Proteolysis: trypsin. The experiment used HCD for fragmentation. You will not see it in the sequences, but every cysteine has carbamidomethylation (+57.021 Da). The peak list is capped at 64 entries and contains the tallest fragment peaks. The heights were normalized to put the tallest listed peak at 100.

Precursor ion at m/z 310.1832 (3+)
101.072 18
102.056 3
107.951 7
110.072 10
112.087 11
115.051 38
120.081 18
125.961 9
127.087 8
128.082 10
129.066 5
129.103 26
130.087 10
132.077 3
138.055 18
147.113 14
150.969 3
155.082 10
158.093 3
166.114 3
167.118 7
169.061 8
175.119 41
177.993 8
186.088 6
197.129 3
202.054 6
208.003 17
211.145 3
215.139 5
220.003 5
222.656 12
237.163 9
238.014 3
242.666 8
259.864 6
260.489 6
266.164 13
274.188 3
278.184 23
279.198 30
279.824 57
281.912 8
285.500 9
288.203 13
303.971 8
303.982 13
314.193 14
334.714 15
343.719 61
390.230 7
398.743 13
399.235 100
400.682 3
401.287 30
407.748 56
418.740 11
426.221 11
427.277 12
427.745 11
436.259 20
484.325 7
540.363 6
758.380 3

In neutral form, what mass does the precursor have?
By the relation M = (m/z − 1.00728) × 3, M is 927.528 Da.

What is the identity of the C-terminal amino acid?
R, that is, arginine.

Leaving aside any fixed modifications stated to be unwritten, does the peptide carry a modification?
The answer is no.

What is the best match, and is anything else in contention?
GGQELIRR (99%)

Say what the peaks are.
| m/z | ion |
|---|---|
| 101.072 | immonium Q |
| 102.056 | immonium E |
| 112.087 | immonium R-17 |
| 115.051 | b2 |
| 158.093 | y1-17 |
| 166.114 | y2^2 |
| 175.119 | y1 |
| 186.088 | internal-GQ |
| 222.656 | y3^2 |
| 279.198 | y4^2 |
| 314.193 | y2-17 |
| 334.714 | y5-18^2 |
| 343.719 | y5^2 |
| 398.743 | y6-18^2 |
| 399.235 | y6-17^2 |
| 407.748 | y6^2 |
| 427.277 | y3-17 |
| 427.745 | y7-17^2 |
| 436.259 | y7^2 |
| 540.363 | y4-17 |

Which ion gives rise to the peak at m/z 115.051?
m/z 115.051 is labelled b2, which refers to the first 2 residues (GG), charge 1+.